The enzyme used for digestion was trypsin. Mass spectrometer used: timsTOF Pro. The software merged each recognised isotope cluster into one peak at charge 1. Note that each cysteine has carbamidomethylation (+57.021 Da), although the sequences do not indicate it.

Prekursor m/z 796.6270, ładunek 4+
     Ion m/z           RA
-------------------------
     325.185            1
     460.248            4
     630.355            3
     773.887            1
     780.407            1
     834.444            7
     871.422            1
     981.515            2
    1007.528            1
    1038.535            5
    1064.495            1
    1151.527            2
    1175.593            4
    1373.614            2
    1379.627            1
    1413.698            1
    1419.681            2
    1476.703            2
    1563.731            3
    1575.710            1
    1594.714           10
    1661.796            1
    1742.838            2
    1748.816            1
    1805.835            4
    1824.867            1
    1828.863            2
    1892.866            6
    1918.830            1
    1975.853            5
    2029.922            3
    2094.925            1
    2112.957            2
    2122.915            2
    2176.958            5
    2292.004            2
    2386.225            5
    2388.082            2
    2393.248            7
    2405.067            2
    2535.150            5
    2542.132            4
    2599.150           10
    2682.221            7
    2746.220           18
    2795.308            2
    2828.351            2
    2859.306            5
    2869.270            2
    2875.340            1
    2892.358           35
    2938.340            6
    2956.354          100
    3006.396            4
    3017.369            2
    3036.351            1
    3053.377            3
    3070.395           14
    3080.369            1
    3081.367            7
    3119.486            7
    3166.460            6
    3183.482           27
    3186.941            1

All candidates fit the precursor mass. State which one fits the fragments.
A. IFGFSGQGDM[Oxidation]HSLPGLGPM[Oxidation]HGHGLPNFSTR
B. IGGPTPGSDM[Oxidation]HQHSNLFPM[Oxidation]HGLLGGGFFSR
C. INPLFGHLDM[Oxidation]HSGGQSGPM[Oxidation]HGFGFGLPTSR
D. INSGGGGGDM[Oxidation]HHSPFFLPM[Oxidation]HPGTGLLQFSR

Best fit: C
Matches (b and y ions) = 2 for A, 5 for B, 25 for C and 2 for D.

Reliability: firm
Peak assignments: b3 at 325.185 | y4 at 460.248 | y6 at 630.355 | y8 at 834.444 | y9 at 981.515 | b9 at 1007.528 | y10 at 1038.535 | y11 at 1175.593 | y26++ at 1373.614 | y13 at 1419.681 | y14 at 1476.703 | y15 at 1563.731 | y17 at 1748.816 | y18 at 1805.835 | y19-CH4SO at 1828.863 | y19 at 1892.866 | y20 at 2029.922 | y21-CH4SO at 2112.957 | y21 at 2176.958 | y22 at 2292.004 | y23 at 2405.067 | y25-CH4SO at 2535.150 | y24 at 2542.132 | y25 at 2599.150 | y26-CH4SO at 2682.221 | y26 at 2746.220 | y27-CH4SO at 2795.308 | y27 at 2859.306 | y28-CH4SO at 2892.358 | y28-H2O at 2938.340 | y28 at 2956.354 | y29-CH4SO at 3006.396 | y29-NH3 at 3053.377 | y29 at 3070.395 | precursor at 3183.482